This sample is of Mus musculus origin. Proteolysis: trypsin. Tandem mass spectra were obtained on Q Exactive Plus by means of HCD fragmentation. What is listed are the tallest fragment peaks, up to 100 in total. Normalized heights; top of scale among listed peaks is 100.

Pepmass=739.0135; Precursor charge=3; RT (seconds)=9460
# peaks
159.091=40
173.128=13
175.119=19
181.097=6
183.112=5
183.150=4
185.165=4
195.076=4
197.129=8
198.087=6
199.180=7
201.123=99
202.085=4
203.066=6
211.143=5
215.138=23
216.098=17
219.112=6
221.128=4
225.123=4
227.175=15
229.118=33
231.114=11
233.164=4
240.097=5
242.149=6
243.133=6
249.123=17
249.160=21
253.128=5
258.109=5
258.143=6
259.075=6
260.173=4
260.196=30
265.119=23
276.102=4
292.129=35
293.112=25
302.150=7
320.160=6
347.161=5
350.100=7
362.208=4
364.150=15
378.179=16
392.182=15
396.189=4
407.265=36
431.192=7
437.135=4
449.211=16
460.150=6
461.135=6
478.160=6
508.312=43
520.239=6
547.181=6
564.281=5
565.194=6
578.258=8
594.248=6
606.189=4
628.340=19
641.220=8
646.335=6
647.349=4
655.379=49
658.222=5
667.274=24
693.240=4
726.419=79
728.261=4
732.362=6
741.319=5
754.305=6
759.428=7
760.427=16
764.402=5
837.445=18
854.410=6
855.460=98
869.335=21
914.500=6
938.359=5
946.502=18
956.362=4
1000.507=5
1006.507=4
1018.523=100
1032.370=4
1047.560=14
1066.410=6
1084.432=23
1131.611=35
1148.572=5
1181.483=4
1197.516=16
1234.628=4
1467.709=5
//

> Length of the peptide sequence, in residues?
18 residues in total.

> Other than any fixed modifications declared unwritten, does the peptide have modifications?
Yes, the peptide bears oxidation on M5.

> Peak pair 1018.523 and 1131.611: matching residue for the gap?
It works out to 113.088, which fits leucine or isoleucine (L/I) (residue mass 113.084).

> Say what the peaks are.
mz,ion
260.196,y2 +LK
407.265,y3 +F
508.312,y4 +T
655.379,y5 +F
726.419,y6 +A
855.460,y7 +E
1018.523,y8 +Y
1131.611,y9 +L
229.118,b2 +DL
392.182,b3 +Y
520.239,b4 +Q
667.274,b5 +M(ox)
754.305,b6 +S
869.335,b7 +D
956.362,b8 +S
1084.432,b9 +Q
1197.516,b10 +L
837.445,y7-H2O
1000.507,y8-H2O
938.359,b8-H2O
1066.410,b9-H2O
201.123,a2
198.087,SQ-H2O internal
203.066,SD internal
216.098,SQ internal
219.112,AF internal
221.128,FT-CO internal
231.114,FT-H2O internal
242.149,QL internal
249.123,FT internal
265.119,YE-CO internal
276.102,QM(ox) internal
292.129,YQ internal
293.112,YE internal
302.150,AFT-H2O internal
320.160,AFT internal
350.100,M(ox)SD internal
362.208,TFL internal
364.150,YEA internal
378.179,FTF-H2O internal
396.189,FTF internal
437.135,M(ox)SDS internal
478.160,QM(ox)SD internal

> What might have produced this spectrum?
DLYQM(ox)SDSQLYEAFTFLK, probability 99%

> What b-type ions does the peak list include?
b2, b3, b4, b5, b6, b7, b8, b9 and b10.